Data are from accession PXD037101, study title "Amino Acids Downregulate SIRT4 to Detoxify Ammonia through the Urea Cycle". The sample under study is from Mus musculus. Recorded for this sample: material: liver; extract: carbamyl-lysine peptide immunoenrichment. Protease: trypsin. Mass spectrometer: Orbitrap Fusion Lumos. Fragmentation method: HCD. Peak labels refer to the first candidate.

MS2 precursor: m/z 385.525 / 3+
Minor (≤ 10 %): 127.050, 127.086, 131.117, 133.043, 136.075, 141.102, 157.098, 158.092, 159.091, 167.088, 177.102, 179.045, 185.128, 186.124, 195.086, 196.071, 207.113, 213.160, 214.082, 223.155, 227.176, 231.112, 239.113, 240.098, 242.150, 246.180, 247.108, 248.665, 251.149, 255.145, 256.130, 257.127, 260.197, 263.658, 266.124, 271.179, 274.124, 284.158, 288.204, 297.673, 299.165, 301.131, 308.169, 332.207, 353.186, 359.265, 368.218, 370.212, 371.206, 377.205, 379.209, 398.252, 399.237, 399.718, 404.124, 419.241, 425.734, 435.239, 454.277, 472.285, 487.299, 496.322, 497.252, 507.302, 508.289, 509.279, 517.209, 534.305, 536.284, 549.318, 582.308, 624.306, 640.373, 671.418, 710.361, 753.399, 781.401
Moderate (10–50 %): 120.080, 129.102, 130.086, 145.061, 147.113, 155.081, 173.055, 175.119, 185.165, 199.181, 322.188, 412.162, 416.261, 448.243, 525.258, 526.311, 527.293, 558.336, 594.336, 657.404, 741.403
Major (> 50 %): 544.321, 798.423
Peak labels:
798.423: y6
175.119: y1
594.336: y4
120.080: imm(F)
741.403: y5
173.055: b2
322.188: y2
448.243: y7++
145.061: a2
507.302: y3
399.718: y6++
158.092: y1-NH3
299.165: y7+++
371.206: y5++
297.673: y4++
781.401: y6-NH3
ID: DGSPGFSK(+57.02)FR
Certainty: likely
Measured neutral mass: 1153.553 Da